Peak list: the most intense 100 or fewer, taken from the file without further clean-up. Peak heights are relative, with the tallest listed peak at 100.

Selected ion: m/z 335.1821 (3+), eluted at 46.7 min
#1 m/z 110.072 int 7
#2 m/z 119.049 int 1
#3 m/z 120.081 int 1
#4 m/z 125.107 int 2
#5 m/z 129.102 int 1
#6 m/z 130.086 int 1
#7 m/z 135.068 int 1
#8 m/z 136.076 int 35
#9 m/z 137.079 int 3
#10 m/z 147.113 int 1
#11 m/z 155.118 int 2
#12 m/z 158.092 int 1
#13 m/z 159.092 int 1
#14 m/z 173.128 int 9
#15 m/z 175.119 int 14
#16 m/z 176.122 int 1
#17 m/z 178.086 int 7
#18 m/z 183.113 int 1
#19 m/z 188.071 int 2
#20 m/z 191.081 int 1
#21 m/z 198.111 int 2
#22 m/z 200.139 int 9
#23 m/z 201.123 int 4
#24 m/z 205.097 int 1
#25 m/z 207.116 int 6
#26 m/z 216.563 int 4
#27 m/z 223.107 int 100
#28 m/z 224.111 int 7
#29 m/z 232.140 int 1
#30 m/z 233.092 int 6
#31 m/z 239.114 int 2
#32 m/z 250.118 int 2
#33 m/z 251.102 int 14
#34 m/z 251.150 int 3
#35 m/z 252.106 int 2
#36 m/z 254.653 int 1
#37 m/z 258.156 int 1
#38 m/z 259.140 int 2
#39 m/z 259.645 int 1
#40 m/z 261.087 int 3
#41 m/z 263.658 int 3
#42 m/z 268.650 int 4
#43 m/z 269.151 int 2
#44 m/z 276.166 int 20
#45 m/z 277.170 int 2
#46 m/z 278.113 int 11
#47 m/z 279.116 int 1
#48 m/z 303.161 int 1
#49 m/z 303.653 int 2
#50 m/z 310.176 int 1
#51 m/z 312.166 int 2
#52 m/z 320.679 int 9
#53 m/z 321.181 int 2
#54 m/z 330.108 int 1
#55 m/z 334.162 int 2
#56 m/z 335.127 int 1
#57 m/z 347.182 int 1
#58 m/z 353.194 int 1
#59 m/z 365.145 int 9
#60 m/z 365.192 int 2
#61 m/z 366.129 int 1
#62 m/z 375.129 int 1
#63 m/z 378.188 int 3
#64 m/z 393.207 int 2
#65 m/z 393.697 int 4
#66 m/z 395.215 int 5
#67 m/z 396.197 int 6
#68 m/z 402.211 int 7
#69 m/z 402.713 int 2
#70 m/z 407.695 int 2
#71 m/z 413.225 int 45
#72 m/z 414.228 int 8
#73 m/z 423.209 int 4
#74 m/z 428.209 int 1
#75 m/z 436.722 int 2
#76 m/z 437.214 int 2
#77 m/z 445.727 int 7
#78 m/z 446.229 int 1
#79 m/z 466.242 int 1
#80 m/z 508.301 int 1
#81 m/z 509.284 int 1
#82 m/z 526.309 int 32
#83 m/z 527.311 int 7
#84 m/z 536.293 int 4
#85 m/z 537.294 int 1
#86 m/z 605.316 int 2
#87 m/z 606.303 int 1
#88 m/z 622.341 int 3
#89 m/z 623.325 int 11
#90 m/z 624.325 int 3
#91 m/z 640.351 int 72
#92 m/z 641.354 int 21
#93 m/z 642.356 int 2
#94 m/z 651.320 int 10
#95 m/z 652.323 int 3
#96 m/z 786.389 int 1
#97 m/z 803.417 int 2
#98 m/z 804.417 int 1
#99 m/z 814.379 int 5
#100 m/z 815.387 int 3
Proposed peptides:
#1 LSYNIHTR 0.99
Modifications: none; Formula: C44H70N14O13; Calculated monoisotopic mass: 1002.5247 Da; Precursor mass error: -0.2 ppm; Intensity explained: 85%; Backbone bonds with an ion: 7 of 7
Assignments:
110.072 → H immonium
136.076 → Y immonium
137.079 → Y immonium isotope
158.092 → y1-NH3
173.128 → a2
175.119 → y1
176.122 → y1 isotope
183.113 → b2-H2O
198.111 → y3-H2O++
201.123 → b2
207.116 → y3++
223.107 → int(SY-CO)
224.111 → int(SY-CO) isotope
233.092 → int(SY-H2O)
239.114 → int(HT)
250.118 → int(YN-CO)
251.102 → int(SY)
251.150 → int(IH)
252.106 → int(SY) isotope
254.653 → y4-H2O++
258.156 → y2-H2O
259.140 → y2-NH3
263.658 → y4++
276.166 → y2
277.170 → y2 isotope
278.113 → int(YN)
279.116 → int(YN) isotope
312.166 → y5-NH3++
320.679 → y5++
321.181 → y5++ isotope
365.145 → int(SYN)
365.192 → int(NIH)
393.207 → y6-H2O++
393.697 → y6-NH3++
395.215 → y3-H2O
396.197 → y3-NH3
402.211 → y6++
402.713 → y6++ isotope
413.225 → y3
414.228 → y3 isotope
436.722 → y7-H2O++
437.214 → y7-NH3++
445.727 → y7++
446.229 → y7++ isotope
466.242 → int(NIHT)
508.301 → y4-H2O
509.284 → y4-NH3
526.309 → y4
527.311 → y4 isotope
622.341 → y5-H2O
623.325 → y5-NH3
624.325 → y5-NH3 isotope
640.351 → y5
641.354 → y5 isotope
642.356 → y5 2nd isotope
786.389 → y6-NH3
803.417 → y6
804.417 → y6 isotope

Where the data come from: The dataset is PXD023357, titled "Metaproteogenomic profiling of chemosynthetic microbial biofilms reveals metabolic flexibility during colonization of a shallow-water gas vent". Enzyme: trypsin.